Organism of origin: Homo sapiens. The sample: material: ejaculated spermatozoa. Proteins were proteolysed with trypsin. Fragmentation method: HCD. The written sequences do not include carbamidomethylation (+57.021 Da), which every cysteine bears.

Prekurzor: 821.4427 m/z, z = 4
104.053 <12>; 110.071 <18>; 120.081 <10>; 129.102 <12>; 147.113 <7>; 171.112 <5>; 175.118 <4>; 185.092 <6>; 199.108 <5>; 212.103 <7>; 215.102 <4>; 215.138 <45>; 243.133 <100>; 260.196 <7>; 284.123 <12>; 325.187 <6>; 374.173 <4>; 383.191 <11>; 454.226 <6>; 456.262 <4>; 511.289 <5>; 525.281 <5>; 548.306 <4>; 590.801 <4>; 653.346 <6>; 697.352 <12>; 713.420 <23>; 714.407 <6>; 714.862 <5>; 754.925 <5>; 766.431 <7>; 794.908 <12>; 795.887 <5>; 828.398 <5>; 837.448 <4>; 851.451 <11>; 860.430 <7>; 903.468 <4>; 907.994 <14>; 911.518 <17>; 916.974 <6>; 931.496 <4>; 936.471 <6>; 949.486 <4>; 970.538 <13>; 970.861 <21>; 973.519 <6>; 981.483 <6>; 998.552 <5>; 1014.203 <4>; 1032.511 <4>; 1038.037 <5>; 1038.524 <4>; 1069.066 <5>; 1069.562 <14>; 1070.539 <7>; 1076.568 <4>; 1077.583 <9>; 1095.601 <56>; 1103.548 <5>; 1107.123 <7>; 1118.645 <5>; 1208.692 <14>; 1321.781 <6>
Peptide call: IEMPGEVKADPAALMASLHLLPSPTPNLEIK
Confidence: 0.90
Lower-ranked matches: nothing close
Mods: none
Chemical formula: C147H244N36O44S2
Theoretical neutral mass: 3281.7404 Da
Mass error: +0.4 ppm
Protein's organism: Homo sapiens
Measured neutral mass: 3281.742 Da
Fragment assignments:
ion	m/z
b2	243.133
y10	1095.601
a2	215.138
y6	713.420
immonium H	110.071
y8	911.518
y11	1208.692
y28+++	970.538
y1-H2O	129.102
internal-PGE	284.123
immonium M	104.053
internal-PGEV	383.191
y10-H2O	1077.583
y2	260.196
y1	147.113
y21++	1107.123
internal-PN	212.103
internal-PS	185.092
internal-PNL	325.187
y12	1321.781
b19++	981.483
internal-PT	199.108
internal-PT-CO	171.112
y9	998.552
b20++	1038.037
internal-PGEVK	511.289
b3	374.173
y29+++	1014.203
y8++	456.262
y10++	548.306